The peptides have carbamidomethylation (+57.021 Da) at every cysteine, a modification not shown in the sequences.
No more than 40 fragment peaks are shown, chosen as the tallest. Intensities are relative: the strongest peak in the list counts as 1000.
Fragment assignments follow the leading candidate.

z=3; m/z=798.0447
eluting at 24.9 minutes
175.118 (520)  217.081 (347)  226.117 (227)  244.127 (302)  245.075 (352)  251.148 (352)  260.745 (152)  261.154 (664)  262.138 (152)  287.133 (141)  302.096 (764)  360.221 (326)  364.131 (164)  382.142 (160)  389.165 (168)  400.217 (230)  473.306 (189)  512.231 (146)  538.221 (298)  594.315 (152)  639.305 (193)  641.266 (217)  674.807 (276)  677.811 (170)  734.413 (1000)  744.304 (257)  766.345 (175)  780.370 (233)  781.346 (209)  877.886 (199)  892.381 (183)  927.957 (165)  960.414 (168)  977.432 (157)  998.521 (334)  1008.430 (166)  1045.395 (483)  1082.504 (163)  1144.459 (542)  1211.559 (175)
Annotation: no ion series assigned
Proposed sequence: unidentified

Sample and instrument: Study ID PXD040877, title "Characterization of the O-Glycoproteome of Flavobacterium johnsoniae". Organism(s): Flavobacterium johnsoniae UW101. Conditions of this sample: strain: UW101; material: soluble fraction; extract: SDS-PAGE gel bands, trypsin digest. Peptides were generated by digestion with trypsin. Instrument = Orbitrap Fusion Lumos.